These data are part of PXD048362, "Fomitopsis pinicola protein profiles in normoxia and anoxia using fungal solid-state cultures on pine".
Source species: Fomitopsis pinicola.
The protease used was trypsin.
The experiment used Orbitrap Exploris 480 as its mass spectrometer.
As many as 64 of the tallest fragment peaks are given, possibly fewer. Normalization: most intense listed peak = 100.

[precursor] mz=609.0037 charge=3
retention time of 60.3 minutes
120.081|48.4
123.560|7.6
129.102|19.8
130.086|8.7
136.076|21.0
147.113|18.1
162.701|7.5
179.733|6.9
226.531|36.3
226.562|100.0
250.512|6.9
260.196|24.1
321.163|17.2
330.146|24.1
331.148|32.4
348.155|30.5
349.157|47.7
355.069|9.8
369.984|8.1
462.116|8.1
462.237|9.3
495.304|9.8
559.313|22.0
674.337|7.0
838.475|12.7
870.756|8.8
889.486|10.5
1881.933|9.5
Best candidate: KALPEEGLVLTDPDSLK [good, 90%]
Molecular formula: C81H137N19O28
Calculated monoisotopic mass: 1823.9880 Da
Precursor error: +0.7 ppm
Intensity explained: 20%
Bond coverage: 5 of 16
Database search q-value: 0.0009
Neutral mass: 1823.989 Da
Explained peaks:
mz,ion
147.113,y1 +K
260.196,y2 +L
559.313,y5 +PDS
674.337,y6 +D
838.475,b8
129.102,y1-H2O
130.086,y1-NH3